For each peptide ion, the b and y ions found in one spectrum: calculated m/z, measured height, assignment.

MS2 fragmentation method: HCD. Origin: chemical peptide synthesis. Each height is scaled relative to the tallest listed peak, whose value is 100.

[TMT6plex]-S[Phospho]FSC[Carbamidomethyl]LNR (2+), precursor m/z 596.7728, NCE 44
175.119=100% y1
289.162=14% y2
397.169=9% b1
402.246=10% y3
544.237=2% b2
562.277=9% y4
649.309=19% y5
791.300=2% b4
796.377=14% y6

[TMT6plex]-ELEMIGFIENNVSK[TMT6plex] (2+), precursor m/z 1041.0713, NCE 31
359.213=29% b1
376.276=38% y1
463.308=47% y2
472.297=27% b2
562.376=13% y3
601.339=57% b3
676.419=14% y4
732.380=76% b4
790.462=30% y5
845.464=82% b5
902.485=39% b6
919.505=41% y6
1049.554=44% b7
1162.638=29% b8
1179.657=16% y8
1236.679=100% y9
1291.681=18% b9
1349.763=24% y10
1405.724=5% b10
1480.803=30% y11
1519.766=6% b11
1609.846=14% y12
1618.835=19% b12
1705.867=12% b13
1722.930=13% y13

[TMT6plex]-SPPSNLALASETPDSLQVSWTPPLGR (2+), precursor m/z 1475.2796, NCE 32
175.119=7% y1
232.140=7% y2
317.202=52% b1
539.330=93% y5
598.340=4% b4
640.378=22% y6
712.383=15% b5
825.467=22% b6
826.457=19% y7
896.504=37% b7
913.489=19% y8
1009.588=33% b8
1012.557=11% y9
1080.625=26% b9
1140.616=7% y10
1167.657=11% b10
1296.700=15% b11
1317.182=100% y25^2
1340.732=33% y12
1397.747=15% b12
1552.812=22% y14
1609.827=15% b14
1653.859=7% y15
1940.971=7% y18

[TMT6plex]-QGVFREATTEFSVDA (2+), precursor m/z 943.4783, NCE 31
205.082=8% y2
304.150=3% y3
358.229=9% b1
391.182=1% y4
415.250=3% b2
509.288=2% b7^2
514.319=4% b3
538.251=1% y5
559.811=2% b8^2
610.335=4% b9^2
661.387=3% b4
674.857=38% b10^2
748.391=31% b11^2
791.907=67% b12^2
817.488=1% b5
841.441=27% b13^2
898.954=100% b14^2
946.531=1% b6
1017.568=2% b7
1118.616=2% b8
1219.663=1% b9
1348.706=6% b10
1372.638=2% y12
1495.774=3% b11
1528.728=4% y14
1582.806=3% b12

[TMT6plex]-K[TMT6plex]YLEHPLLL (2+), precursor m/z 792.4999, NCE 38
245.186=8% y2
358.270=1% y3
455.323=8% y4
496.813=45% b4^2
565.342=100% b5^2
587.428=10% b1
592.382=2% y5
613.869=33% b6^2
670.411=31% b7^2
726.953=8% b8^2
750.491=7% b2
863.576=9% b3
992.618=30% b4
1129.677=14% b5